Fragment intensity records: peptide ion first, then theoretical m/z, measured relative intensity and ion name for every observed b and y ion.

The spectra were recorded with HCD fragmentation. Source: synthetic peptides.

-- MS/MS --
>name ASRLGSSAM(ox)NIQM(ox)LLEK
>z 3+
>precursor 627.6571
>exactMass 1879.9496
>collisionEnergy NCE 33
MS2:
147.113: 60 = y1; 159.076: 7 = b2; 276.155: 28 = y2; 315.178: 7 = b3; 325.183: 6 = y5++;
365.696: 13 = b8++; 389.239: 17 = y3; 439.213: 20 = b9++; 496.235: 14 = b10++; 502.324: 15 = y4;
552.777: 5 = b11++; 572.315: 23 = b6; 649.359: 30 = y5; 659.347: 38 = b7; 730.384: 100 = b8;
777.417: 67 = y6; 877.420: 28 = b9; 890.502: 15 = y7; 991.463: 34 = b10; 1004.544: 16 = y8

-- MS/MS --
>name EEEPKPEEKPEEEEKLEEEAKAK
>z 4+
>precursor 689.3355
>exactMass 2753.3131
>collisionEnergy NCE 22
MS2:
147.113: 20 = y1; 218.150: 9 = y2; 259.092: 28 = b2; 388.135: 28 = b3; 417.282: 18 = y4;
459.251: 28 = y8++; 548.761: 11 = b9++; 553.609: 100 = y14+++; 587.819: 27 = y10++; 639.321: 98 = y16+++;
650.977: 15 = b16+++; 682.336: 20 = y17+++; 693.992: 17 = b17+++; 714.686: 38 = y18+++; 789.736: 97 = y20+++;
804.410: 22 = y7; 829.910: 87 = y14++; 832.750: 22 = y21+++; 839.378: 43 = b7; 846.397: 13 = b21+++;
870.076: 21 = b22+++; 919.421: 17 = b15++

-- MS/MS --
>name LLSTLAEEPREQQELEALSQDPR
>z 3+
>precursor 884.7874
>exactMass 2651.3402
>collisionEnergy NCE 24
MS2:
175.119: 1 = y1; 227.175: 43 = b2; 272.172: 53 = y2; 314.207: 10 = b3; 387.199: 5 = y3;
415.255: 17 = b4; 515.257: 9 = y4; 528.339: 14 = b5; 599.376: 7 = b6; 602.289: 29 = y5;
684.362: 2 = b12++; 715.373: 16 = y6; 728.419: 4 = b7; 748.391: 4 = b13++; 786.410: 22 = y7;
812.912: 9 = b14++; 857.461: 8 = b8; 869.455: 5 = b15++; 898.450: 55 = y15++; 915.453: 16 = y8;
933.976: 8 = b16++; 962.972: 25 = y16++; 969.494: 9 = b17++; 1026.036: 3 = b18++; 1027.493: 51 = y17++;
1063.011: 100 = y18++; 1119.553: 28 = y19++; 1157.580: 5 = y10; 1170.077: 17 = y20++; 1213.593: 73 = y21++;
1270.135: 3 = y22++

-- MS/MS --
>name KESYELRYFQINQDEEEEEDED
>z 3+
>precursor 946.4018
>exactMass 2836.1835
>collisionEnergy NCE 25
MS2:
134.045: 13 = y1; 258.145: 4 = b2; 263.087: 25 = y2; 345.177: 2 = b3; 378.114: 25 = y3;
453.738: 8 = b7++; 507.157: 16 = y4; 508.240: 2 = b4; 535.269: 6 = b8++; 608.803: 27 = b9++;
636.200: 13 = y5; 637.283: 6 = b5; 672.833: 61 = b10++; 729.375: 100 = b11++; 750.367: 4 = b6;
765.242: 8 = y6; 786.396: 36 = b12++; 850.426: 37 = b13++; 894.285: 3 = y7; 906.468: 4 = b7;
907.939: 39 = b14++; 972.460: 58 = b15++; 1036.982: 68 = b16++; 1069.531: 3 = b8; 1101.503: 74 = b17++;
1166.024: 60 = b18++; 1216.600: 7 = b9; 1230.546: 41 = b19++; 1288.059: 39 = b20++; 1352.580: 4 = b21++;
1380.456: 4 = y11

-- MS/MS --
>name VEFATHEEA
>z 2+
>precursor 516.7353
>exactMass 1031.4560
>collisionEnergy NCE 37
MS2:
229.118: 100 = b2; 329.146: 1 = y6++; 348.140: 4 = y3; 376.187: 4 = b3; 402.680: 1 = y7++;
447.224: 1 = b4; 485.199: 74 = y4; 586.247: 83 = y5; 657.284: 24 = y6; 685.330: 1 = b6;
804.352: 33 = y7; 814.373: 1 = b7; 933.395: 9 = y8; 943.416: 1 = b8

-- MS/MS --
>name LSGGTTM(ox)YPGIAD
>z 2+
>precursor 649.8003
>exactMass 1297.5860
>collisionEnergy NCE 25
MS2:
134.045: 34 = y1; 205.082: 100 = y2; 472.240: 50 = y5; 635.304: 23 = y6; 664.297: 27 = b7;
827.360: 25 = b8; 981.435: 60 = b10; 1094.519: 53 = b11; 1098.477: 18 = y11

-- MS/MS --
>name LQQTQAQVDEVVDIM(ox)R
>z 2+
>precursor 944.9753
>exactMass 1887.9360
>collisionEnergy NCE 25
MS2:
175.119: 10 = y1; 242.150: 45 = b2; 322.154: 28 = y2; 370.208: 44 = b3; 435.238: 23 = y3;
471.256: 27 = b4; 550.265: 74 = y4; 599.315: 30 = b5; 649.334: 46 = y5; 670.352: 35 = b6;
748.402: 28 = y6; 760.375: 3 = y13++; 798.410: 21 = b7; 824.404: 76 = y14++; 877.445: 21 = y7;
888.433: 15 = y15++; 897.479: 31 = b8; 992.472: 100 = y8; 1012.506: 12 = b9; 1091.540: 62 = y9;
1141.548: 9 = b10; 1219.599: 69 = y10; 1240.617: 16 = b11; 1290.636: 84 = y11; 1339.685: 21 = b12;
1418.694: 35 = y12; 1454.712: 3 = b13; 1519.742: 46 = y13; 1567.796: 3 = b14; 1647.801: 14 = y14

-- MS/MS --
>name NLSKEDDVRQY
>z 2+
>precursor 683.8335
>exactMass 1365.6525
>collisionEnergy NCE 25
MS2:
182.081: 1 = y1; 228.134: 44 = b2; 310.140: 5 = y2; 315.166: 13 = b3; 443.261: 4 = b4;
466.241: 13 = y3; 526.754: 21 = y8++; 529.267: 7 = b9++; 565.309: 90 = y4; 570.270: 100 = y9++;
572.304: 11 = b5; 593.297: 15 = b10++; 626.812: 21 = y10++; 680.336: 17 = y5; 687.331: 10 = b6;
795.363: 27 = y6; 802.358: 47 = b7; 901.426: 3 = b8; 924.406: 60 = y7; 1052.501: 27 = y8;
1057.527: 5 = b9; 1139.533: 59 = y9

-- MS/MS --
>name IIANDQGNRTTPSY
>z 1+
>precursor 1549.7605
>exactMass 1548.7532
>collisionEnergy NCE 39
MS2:
182.081: 3 = y1; 227.175: 51 = b2; 269.113: 20 = y2; 298.213: 21 = b3; 366.166: 83 = y3;
412.255: 9 = b4; 467.214: 13 = y4; 527.282: 22 = b5; 712.362: 5 = b7; 724.362: 9 = y6;
838.405: 7 = y7; 895.427: 10 = y8; 982.506: 22 = b9; 1023.485: 100 = y9; 1138.512: 7 = y10;
1368.687: 8 = b13

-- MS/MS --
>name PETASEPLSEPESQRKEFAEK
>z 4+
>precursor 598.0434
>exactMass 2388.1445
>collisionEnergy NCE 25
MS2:
147.113: 4 = y1; 227.103: 14 = b2; 276.155: 1 = y2; 328.150: 7 = b3; 347.193: 1 = y3;
399.187: 14 = b4; 450.233: 27 = y11+++; 486.219: 12 = b5; 493.248: 1 = y12+++; 494.261: 2 = y4;
522.258: 10 = y13+++; 561.799: 2 = y9++; 592.304: 62 = y15+++; 615.262: 100 = b6; 623.304: 1 = y5;
626.320: 2 = y10++; 674.846: 75 = y11++; 688.008: 9 = y18+++; 712.315: 10 = b7; 721.690: 1 = y19+++;
739.368: 12 = y12++; 748.354: 1 = b20+++; 782.884: 88 = y13++; 825.399: 6 = b8; 839.426: 10 = y14++;
887.952: 10 = y15++; 912.431: 2 = b9; 1041.474: 1 = b10

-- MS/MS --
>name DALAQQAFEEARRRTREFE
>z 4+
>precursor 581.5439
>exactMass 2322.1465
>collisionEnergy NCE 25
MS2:
148.060: 2 = y1; 187.071: 16 = b2; 300.155: 11 = b3; 371.193: 3 = b4; 542.610: 1 = y12+++;
566.289: 3 = y13+++; 608.975: 8 = y14+++; 651.661: 33 = y15+++; 675.340: 100 = y16+++; 713.035: 72 = y17+++;
736.714: 2 = y18+++

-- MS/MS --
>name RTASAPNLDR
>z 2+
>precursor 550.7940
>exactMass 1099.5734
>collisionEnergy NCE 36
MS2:
175.119: 100 = y1; 258.156: 2 = b2; 290.146: 5 = y2; 292.661: 3 = b6++; 307.666: 2 = y5++;
329.193: 2 = b3; 349.683: 1 = b7++; 403.230: 3 = y3; 406.225: 2 = b8++; 416.225: 5 = b4;
487.262: 39 = b5; 517.273: 1 = y4; 584.315: 2 = b6; 614.326: 17 = y5; 685.363: 8 = y6;
698.358: 35 = b7; 772.395: 12 = y7; 811.442: 7 = b8; 843.432: 24 = y8; 926.469: 63 = b9;
944.480: 40 = y9